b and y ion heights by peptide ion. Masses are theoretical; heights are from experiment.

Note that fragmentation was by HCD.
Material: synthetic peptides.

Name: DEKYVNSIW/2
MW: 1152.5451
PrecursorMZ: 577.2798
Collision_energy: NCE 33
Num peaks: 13
205.097 100 y1
245.077 5 b2
318.181 6 y2
373.172 4 b3
375.177 5 b6++
418.693 6 b7++
519.256 2 y4
536.235 6 b4
635.304 6 b5
749.346 4 b6
836.378 10 b7
909.483 1 y7
949.463 5 b8

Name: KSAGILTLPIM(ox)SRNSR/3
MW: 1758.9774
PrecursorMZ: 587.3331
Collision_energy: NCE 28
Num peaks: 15
175.119 3 y1
216.134 9 b2
287.171 3 b3
344.193 2 b4
457.277 10 b5
488.753 9 y8++
545.295 9 y9++
570.361 5 b6
595.819 27 y10++
652.361 53 y11++
671.409 2 b7
708.903 7 y12++
737.414 25 y13++
772.932 52 y14++
816.448 100 y15++

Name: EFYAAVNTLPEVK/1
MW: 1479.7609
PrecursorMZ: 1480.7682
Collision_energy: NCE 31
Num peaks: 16
147.113 4 y1
246.181 15 y2
277.118 6 b2
440.182 9 b3
472.277 100 y4
511.219 11 b4
582.256 40 b5
585.361 20 y5
681.324 19 b6
686.408 14 y6
795.367 7 b7
800.451 26 y7
896.415 14 b8
899.520 6 y8
970.557 4 y9
1009.499 5 b9

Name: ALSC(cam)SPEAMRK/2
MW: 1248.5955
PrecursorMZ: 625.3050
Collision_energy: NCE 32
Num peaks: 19
147.113 7 y1
185.128 42 b2
272.160 13 b3
303.214 4 y2
366.197 12 y6++
409.713 11 y7++
432.191 1 b4
434.254 5 y3
489.728 12 y8++
505.292 14 y4
519.223 2 b5
533.244 46 y9++
589.786 12 y10++
634.334 7 y5
731.387 100 y6
818.419 63 y7
978.450 30 y8
1065.482 75 y9
1103.497 1 b10

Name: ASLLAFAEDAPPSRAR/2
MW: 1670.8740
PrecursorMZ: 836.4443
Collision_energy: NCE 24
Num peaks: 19
175.119 9 y1
246.156 4 y2
272.160 4 b3
385.245 5 b4
435.233 4 y8++
456.282 9 b5
603.350 7 b6
644.326 4 y12++
674.387 7 b7
683.395 11 y6
700.868 3 y13++
754.432 100 y7
803.430 7 b8
869.459 8 y8
918.457 42 b9
989.494 5 b10
998.501 4 y9
1069.538 3 y10
1497.770 7 b15